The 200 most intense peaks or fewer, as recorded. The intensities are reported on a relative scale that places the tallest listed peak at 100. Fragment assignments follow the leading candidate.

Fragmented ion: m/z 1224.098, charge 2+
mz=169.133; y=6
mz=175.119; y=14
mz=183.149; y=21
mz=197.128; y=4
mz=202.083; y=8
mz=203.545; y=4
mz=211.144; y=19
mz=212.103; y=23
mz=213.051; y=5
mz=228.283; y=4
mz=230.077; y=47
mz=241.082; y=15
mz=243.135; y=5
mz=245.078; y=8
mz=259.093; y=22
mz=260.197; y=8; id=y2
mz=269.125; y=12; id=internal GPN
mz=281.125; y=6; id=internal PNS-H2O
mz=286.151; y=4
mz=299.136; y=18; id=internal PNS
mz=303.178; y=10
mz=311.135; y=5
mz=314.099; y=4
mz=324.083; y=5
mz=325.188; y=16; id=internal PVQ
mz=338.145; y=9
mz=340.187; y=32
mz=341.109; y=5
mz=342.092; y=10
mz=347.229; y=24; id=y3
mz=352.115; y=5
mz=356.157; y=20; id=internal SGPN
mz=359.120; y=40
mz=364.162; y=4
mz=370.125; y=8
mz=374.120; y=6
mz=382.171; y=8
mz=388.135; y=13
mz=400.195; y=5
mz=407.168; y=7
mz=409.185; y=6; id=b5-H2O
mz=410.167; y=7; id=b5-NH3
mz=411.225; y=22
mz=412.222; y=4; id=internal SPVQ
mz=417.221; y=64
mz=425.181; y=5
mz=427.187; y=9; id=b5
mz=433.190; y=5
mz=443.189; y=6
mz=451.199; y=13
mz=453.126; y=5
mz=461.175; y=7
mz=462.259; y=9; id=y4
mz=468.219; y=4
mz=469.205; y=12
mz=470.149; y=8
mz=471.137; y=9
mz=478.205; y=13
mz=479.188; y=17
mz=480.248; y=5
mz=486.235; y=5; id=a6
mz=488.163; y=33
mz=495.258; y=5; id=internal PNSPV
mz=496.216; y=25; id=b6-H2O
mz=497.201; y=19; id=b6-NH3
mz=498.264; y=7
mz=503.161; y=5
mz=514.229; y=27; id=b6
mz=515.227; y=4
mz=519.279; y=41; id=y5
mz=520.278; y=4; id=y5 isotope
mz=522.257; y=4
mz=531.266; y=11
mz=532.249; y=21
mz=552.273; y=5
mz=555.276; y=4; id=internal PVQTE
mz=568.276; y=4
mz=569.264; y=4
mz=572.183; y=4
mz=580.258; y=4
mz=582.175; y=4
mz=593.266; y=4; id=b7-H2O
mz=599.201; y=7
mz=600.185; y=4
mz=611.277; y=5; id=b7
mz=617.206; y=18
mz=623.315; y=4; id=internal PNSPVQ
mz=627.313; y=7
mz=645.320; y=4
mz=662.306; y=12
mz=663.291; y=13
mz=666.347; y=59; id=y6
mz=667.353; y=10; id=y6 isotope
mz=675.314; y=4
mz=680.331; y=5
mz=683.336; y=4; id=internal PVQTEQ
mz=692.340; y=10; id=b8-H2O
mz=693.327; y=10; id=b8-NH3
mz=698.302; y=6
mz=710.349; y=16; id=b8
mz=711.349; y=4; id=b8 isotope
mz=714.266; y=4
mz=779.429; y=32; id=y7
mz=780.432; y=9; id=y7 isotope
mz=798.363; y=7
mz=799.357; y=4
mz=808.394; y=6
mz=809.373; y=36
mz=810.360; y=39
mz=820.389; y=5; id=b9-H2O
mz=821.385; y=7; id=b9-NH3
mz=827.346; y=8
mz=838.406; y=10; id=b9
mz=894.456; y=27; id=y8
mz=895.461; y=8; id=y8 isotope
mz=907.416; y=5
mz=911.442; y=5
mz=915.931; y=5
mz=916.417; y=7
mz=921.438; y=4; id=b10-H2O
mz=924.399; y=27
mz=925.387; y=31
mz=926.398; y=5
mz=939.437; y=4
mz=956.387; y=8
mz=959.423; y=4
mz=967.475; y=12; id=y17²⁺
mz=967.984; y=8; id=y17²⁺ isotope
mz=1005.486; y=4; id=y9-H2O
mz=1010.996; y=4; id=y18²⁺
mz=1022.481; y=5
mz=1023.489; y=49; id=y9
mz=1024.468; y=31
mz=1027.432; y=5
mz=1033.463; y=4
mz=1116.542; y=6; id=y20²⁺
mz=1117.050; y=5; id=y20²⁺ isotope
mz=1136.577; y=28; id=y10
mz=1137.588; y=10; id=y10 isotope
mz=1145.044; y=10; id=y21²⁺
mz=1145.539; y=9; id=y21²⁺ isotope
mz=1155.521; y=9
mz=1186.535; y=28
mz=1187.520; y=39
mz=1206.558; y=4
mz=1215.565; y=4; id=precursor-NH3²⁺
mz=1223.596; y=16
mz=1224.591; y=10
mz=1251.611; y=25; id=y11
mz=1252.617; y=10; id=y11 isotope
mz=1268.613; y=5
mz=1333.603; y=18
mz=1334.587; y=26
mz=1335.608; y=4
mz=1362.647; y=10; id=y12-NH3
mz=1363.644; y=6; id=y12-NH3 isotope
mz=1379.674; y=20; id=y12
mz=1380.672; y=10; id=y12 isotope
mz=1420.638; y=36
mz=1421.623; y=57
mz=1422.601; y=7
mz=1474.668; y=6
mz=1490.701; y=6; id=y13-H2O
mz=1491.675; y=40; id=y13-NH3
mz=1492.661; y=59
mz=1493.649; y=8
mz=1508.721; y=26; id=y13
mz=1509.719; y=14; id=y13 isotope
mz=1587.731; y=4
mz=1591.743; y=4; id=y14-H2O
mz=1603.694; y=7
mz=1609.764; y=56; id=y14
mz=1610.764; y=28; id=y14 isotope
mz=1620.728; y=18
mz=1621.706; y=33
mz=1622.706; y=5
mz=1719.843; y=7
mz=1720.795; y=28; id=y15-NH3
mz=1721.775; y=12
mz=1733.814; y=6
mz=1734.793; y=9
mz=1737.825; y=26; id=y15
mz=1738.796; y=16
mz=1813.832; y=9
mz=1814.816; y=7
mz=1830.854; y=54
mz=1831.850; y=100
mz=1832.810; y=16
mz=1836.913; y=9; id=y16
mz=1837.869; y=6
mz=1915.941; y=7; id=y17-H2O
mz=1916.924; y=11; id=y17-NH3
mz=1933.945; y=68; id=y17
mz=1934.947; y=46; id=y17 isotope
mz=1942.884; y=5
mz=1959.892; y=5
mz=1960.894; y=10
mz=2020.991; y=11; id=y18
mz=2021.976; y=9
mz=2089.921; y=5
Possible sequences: {"ASGPNSPVQTEQDIEDIFGDSLK": 0.90}
Elemental formula: C104H163N27O41 | Calculated monoisotopic mass: 2446.1500 Da | Intensity explained: 39% | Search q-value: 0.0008 | Measured neutral mass: 2446.181 Da | Termini: one end was not made by the enzyme

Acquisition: Species of origin: Bombyx mori. The sample: material: whole animal; time: egg, freshly laid (white); stage: egg. Proteins were digested with trypsin. Precursors were fragmented using HCD; instrument: Orbitrap Exploris 480.